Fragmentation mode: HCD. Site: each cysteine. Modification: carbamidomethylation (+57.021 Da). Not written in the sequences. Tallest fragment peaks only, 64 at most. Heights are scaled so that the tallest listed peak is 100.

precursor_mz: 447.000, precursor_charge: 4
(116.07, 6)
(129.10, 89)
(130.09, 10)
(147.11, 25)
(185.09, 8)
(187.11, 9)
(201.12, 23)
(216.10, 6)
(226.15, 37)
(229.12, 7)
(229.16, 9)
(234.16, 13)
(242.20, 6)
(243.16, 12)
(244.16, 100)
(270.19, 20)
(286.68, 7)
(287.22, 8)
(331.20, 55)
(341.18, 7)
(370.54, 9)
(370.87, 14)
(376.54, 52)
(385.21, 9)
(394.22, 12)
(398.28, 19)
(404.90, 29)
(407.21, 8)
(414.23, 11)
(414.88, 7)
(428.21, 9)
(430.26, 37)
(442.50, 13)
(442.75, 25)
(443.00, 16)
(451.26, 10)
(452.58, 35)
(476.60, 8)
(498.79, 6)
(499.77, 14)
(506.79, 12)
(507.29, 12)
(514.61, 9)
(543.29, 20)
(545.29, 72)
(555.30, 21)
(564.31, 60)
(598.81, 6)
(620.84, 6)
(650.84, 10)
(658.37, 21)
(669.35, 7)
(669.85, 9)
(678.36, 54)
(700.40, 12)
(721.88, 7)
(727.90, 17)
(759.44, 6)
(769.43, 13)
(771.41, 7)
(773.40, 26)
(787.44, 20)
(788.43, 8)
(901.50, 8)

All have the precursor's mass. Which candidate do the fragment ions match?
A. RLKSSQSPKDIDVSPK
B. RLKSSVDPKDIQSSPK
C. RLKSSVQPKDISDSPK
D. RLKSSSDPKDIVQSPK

Option A. Tally of matched b and y ions: 29 for A, 11 for B, 11 for C and 11 for D.

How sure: 99%
Annotation:
129.10: y1-H2O
130.09: y1-NH3
147.11: y1
185.09: SP internal
187.11: VS internal
201.12: DI-CO internal
216.10: SQ internal
226.15: y2-H2O
229.12: DI internal
234.16: b4-H2O 2+
242.20: a2
243.16: b4 2+
244.16: y2
270.19: b2
286.68: b5 2+
331.20: y3
341.18: PKD internal
376.54: b10 3+
385.21: b7-H2O 2+
394.22: b7 2+
398.28: b3
414.23: b11 3+
428.21: SPKD internal
430.26: y4
442.50: precursor-H2O 4+
442.75: b8 2+
452.58: b12 3+
499.77: y9 2+
506.79: b9 2+
507.29: b9 2+ 13C
514.61: b14 3+
543.29: y10 2+
545.29: y5
555.30: b10-H2O 2+
564.31: b10 2+
598.81: y11-NH3 2+
620.84: b11 2+
650.84: y12 2+
658.37: y6
669.35: b12-H2O 2+
669.85: b12-NH3 2+
678.36: b12 2+
700.40: b6
727.90: b13 2+
759.44: a7
769.43: b7-H2O
771.41: b14 2+
773.40: y7
787.44: b7
901.50: y8